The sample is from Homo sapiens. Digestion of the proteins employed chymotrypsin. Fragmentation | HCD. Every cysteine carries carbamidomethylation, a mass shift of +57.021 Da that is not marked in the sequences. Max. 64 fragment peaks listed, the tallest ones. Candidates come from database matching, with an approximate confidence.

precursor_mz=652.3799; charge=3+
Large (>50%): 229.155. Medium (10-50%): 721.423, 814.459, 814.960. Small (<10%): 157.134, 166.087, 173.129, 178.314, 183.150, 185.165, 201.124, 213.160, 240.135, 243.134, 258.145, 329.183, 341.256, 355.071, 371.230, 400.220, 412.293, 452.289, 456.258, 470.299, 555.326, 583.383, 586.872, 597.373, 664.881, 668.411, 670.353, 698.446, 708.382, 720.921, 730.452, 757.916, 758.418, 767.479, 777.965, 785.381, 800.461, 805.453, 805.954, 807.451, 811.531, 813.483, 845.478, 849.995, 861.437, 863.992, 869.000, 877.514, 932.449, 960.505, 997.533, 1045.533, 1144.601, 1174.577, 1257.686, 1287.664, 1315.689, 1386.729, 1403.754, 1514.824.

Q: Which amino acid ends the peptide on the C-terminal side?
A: Leucine or isoleucine (L/I).

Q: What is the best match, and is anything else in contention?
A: LVKAGQAVDDFIEKLVPL
Certainty: almost certain, 99%

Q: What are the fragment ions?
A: 229.155 = y(2) | 698.446 = y(6) | 811.531 = y(7) | 213.160 = b(2) | 341.256 = b(3) | 412.293 = b(4) | 597.373 = b(6) | 668.411 = b(7) | 767.479 = b(8) | 997.533 = b(10) | 1144.601 = b(11) | 1257.686 = b(12) | 1386.729 = b(13) | 1514.824 = b(14) | 757.916 = b(14) 2+ | 814.459 = b(15) 2+ | 863.992 = b(16) 2+ | 452.289 = b(5)-NH3 | 805.453 = b(15)-H2O 2+ | 185.165 = a(2) | 240.135 = internal EK-H2O | 243.134 = internal IE | 258.145 = internal EK | 371.230 = internal IEK | 470.299 = internal EKLV | 758.418 = b(14) 2+ M+1 | 805.954 = b(15)-H2O 2+ M+1 | 814.960 = b(15) 2+ M+1

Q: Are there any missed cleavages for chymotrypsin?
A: Uncut after L1, F11 and L15; total 3.

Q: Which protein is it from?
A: 6-phosphogluconate dehydrogenase, decarboxylating (PGD, P52209), residues 74 to 91.